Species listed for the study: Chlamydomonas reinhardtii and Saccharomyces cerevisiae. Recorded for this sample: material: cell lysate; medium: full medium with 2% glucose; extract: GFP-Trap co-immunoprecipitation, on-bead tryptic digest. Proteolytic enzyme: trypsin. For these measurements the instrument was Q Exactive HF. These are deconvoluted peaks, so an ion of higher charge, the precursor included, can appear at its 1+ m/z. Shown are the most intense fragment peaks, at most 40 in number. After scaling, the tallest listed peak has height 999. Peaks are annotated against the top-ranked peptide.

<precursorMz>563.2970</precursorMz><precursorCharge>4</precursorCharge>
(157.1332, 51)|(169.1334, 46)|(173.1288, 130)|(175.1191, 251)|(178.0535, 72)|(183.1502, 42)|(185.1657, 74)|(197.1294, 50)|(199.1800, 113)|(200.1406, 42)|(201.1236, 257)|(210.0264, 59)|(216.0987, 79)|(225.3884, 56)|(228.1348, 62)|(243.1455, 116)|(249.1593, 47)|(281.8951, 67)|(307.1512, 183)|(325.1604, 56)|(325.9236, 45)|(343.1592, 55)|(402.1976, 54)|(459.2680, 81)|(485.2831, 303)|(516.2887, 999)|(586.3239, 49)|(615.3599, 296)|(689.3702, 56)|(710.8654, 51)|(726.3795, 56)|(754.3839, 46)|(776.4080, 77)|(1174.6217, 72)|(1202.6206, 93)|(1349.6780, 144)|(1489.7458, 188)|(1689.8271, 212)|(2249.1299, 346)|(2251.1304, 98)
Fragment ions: 175.12 = y1; 459.27 = y4; 516.29 = y5; 615.36 = y6; 1202.62 = b10; 1349.68 = b11; 710.87 = b12++; 754.38 = b13++; 1489.75 = b13-H2O; 201.12 = a2; 1174.62 = a10; 200.14 = QV-CO internal; 216.10 = SQ internal; 228.13 = QV internal
Assignment: DIKQDAVREFFASQVGGVQR
How sure: 0.90
Mods: none | Molecular formula: C98H156N30O31 | Intensity explained: 51% | Bond coverage: 8 of 19 | Species: Saccharomyces cerevisiae